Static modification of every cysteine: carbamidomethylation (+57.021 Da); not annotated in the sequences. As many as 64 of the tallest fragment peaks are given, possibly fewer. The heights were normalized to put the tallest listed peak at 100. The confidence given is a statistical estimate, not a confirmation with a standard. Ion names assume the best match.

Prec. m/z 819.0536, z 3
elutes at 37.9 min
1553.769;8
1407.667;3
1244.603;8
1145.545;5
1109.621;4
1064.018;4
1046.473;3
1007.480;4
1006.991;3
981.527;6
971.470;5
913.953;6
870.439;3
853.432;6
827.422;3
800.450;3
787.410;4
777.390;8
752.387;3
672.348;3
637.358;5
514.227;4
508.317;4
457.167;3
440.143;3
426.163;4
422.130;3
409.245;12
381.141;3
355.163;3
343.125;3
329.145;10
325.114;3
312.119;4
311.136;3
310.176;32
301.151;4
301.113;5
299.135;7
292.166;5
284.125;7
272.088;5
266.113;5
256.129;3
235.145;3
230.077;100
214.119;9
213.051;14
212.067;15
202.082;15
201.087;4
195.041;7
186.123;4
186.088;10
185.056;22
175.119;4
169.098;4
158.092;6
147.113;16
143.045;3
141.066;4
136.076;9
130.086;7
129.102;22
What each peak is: 230.077 is b2+; 310.176 is y2+; 129.102 is y1-H2O+; 147.113 is y1+; 202.082 is a2+; 212.067 is b2-H2O+; 213.051 is b2-NH3+; 409.245 is y3+; 329.145 is b3+; 186.088 is internal NA; 214.119 is internal NV; 136.076 is Imm-Y; 1553.769 is y13+; 777.390 is y13++; 130.086 is y1-NH3+; 981.527 is y8+; 158.092 is internal NA-CO; 913.953 is y16++; 853.432 is y7+; 637.358 is y5+; 301.113 is internal NAD; 292.166 is y2-H2O+; 971.470 is y17++; 312.119 is b3-NH3+; 1064.018 is y19++; 186.123 is internal NV-CO; 508.317 is y4+; 201.087 is internal GE(+14.02); 301.151 is a3+; 426.163 is b4-NH3+; 514.227 is b5+; 1109.621 is y9+; 752.387 is y6+; 1006.991 is y18++; 870.439 is y15++; 311.136 is b3-H2O+
Interpretation: DNVNADSSVGE(+14.02)EDKKTDEVVYK
Confidence: toss-up, 40%
Next best: DNVNADSSVGEE(+14.02)DKKTDEVVYK (toss-up, 40%); DNVNADSSVGEED(+14.02)KKTDEVVYK (long shot, 5%)
The fragments leave the site open.
Taxon: Treponema denticola

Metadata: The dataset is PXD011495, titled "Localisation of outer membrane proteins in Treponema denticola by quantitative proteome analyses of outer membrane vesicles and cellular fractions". The material is from Treponema denticola ATCC 35405. Recorded for this sample: strain: ATCC 35405. Protein cleavage by trypsin. Analysis was carried out on Q Exactive.